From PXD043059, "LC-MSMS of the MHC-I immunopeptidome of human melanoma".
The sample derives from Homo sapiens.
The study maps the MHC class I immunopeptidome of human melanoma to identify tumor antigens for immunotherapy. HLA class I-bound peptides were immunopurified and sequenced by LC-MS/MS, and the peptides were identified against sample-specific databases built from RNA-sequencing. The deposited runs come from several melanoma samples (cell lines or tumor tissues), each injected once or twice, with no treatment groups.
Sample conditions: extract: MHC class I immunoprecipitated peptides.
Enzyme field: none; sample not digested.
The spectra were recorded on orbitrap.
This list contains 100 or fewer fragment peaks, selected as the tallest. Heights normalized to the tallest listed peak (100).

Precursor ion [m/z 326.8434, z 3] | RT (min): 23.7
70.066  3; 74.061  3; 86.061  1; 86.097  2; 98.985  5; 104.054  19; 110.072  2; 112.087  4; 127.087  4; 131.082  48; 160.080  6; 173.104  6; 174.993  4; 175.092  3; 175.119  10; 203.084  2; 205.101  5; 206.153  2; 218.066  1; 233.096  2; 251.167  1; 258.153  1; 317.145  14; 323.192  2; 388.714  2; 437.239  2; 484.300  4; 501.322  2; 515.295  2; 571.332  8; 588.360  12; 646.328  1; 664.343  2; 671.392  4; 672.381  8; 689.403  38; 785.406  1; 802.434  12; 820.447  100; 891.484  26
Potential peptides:
1. SAMTSGIRR (confidence 99%)
Mods: none
Elemental formula: C38H71N15O13S
Theoretical neutral mass: 977.5076 Da
Error: +0.7 ppm
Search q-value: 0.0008
Precursor neutral mass: 977.508 Da
Order not fixed by the main ion series: G6-R8
Ion assignments:
  175.119 y1
  501.322 y4
  251.167 y4(2+)
  588.360 y5
  689.403 y6
  820.447 y7
  891.484 y8
  484.300 y4-NH3
  571.332 y5-NH3
  671.392 y6-H2O
  672.381 y6-NH3
  802.434 y7-H2O
  437.239 y8-H2O(2+)
  131.082 a2
  175.092 internal AM-CO
  203.084 internal AM
  205.101 internal MT-CO
  233.096 internal MT
  74.061 immonium T
  86.097 immonium L/I
  104.054 immonium M
  112.087 immonium R-NH3